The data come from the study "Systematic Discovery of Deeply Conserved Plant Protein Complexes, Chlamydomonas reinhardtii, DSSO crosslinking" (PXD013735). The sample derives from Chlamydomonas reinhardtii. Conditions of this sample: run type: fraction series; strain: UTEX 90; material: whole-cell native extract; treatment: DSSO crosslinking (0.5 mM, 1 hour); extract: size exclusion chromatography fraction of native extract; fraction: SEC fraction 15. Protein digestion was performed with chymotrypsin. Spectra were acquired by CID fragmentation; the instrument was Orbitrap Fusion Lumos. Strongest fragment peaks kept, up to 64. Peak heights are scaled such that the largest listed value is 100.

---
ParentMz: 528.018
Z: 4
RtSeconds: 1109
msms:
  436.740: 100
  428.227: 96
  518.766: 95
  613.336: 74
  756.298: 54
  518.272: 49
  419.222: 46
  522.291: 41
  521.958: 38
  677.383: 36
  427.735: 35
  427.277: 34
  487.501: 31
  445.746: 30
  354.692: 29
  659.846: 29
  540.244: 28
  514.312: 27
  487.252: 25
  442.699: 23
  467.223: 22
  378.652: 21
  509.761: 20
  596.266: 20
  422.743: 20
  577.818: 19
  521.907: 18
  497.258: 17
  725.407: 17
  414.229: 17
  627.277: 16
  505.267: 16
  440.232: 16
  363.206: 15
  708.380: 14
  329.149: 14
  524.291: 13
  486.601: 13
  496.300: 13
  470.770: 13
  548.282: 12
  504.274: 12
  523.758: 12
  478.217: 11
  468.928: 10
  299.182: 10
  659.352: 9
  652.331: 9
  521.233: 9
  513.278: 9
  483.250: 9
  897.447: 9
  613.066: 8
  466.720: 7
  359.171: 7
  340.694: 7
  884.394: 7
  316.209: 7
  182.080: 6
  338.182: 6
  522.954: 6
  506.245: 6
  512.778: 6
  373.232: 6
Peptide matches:
1. SKRRVSPEDVAKC[Carbamidomethyl]EERY | 99%
Molecular formula: C87H145N29O30S; Calculated mass: 2108.0433 Da; Cleavages seen: 8 of 16; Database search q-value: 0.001; Source protein: S1 motif domain-containing protein (CHLRE_12g490000v5, A0A2K3D261); Protein's organism: Chlamydomonas reinhardtii; Measured neutral mass: 2108.043 Da; Residues the ladder does not order: S1-E8, D9-V10
Interpreted peaks: [(182.08, "y_1"), (338.18, "y_2"), (378.65, "y_5++"), (442.70, "y_6++"), (467.22, "y_3"), (470.77, "b_8++"), (478.22, "y_7++"), (505.27, "b_13+++"), (523.76, "parent-NH3++++"), (548.28, "b_14+++"), (577.82, "b_10++"), (596.27, "y_4"), (613.34, "b_11++"), (677.38, "b_12++"), (756.30, "y_5"), (884.39, "y_6")]